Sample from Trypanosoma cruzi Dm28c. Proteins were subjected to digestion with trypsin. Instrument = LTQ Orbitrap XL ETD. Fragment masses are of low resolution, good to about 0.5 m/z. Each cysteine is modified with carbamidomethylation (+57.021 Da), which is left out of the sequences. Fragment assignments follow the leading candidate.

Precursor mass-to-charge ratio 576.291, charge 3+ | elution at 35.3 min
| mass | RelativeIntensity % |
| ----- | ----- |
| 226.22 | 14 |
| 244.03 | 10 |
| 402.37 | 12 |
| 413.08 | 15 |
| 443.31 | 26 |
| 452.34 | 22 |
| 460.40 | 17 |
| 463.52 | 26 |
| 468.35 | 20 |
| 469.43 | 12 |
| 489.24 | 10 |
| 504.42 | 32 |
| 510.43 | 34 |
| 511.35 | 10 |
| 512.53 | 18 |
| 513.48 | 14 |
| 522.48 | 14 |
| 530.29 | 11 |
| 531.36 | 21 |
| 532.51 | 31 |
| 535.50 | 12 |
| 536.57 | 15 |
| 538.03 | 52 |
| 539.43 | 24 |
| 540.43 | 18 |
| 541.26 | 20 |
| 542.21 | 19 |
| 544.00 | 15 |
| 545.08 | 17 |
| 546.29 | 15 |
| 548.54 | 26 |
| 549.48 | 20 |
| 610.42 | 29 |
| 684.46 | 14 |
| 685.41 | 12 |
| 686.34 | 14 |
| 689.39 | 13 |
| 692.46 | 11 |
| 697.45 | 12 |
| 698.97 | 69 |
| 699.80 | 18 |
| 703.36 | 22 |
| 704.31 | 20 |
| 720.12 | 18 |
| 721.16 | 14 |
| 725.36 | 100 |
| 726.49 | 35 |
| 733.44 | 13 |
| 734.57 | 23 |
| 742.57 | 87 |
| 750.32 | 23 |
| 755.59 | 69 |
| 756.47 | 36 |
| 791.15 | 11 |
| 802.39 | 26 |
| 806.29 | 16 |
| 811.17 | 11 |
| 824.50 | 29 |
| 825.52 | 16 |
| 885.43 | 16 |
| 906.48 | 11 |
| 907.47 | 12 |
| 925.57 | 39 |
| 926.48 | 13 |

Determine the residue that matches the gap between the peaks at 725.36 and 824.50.
Difference 99.14, in line with valine (V) (residue mass 99.07).

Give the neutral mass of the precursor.
1725.851 Da, where the mass equals 3 times (m/z − 1.00728).

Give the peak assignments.
y(4) (468.35) | y(5) (539.43) | y(6) (610.42) | y(7) (725.36) | y(8) (824.50) | y(8)^2 (413.08) | y(9) (925.57) | y(9)^2 (463.52) | y(14)^2 (742.57) | y(15)^3 (538.03) | b(6) (703.36) | b(7) (802.39) | b(8)^2 (452.34) | b(13)^2 (698.97) | b(14)^2 (734.57) | b(15)^2 (791.15) | b(6)-NH3 (686.34) | b(8)-H2O (885.43) | y(7) M+1 (726.49) | y(8) M+1 (825.52) | y(9) M+1 (926.48)

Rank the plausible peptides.
DKTDDQVTVDAAHAIK (prob. 99%)